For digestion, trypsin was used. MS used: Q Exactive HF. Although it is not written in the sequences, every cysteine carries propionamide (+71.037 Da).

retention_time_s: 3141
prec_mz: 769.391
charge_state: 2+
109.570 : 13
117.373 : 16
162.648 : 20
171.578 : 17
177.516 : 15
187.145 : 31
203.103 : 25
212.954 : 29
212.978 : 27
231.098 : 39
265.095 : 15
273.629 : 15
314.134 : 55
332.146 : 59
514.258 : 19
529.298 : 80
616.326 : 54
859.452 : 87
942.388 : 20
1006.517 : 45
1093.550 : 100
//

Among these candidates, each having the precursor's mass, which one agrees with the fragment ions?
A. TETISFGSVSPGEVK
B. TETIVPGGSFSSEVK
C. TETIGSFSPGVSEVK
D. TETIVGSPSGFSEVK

A fits best. Series b and y, matched ions: 7 for A, 3 for B, 3 for C and 3 for D.

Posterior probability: 0.99
Assignments:
ion	m/z
a2	203.103
b2	231.098
b3-H2O	314.134
b3	332.146
b5-H2O	514.258
y5	529.298
y6	616.326
y9	859.452
y10	1006.517
y11	1093.550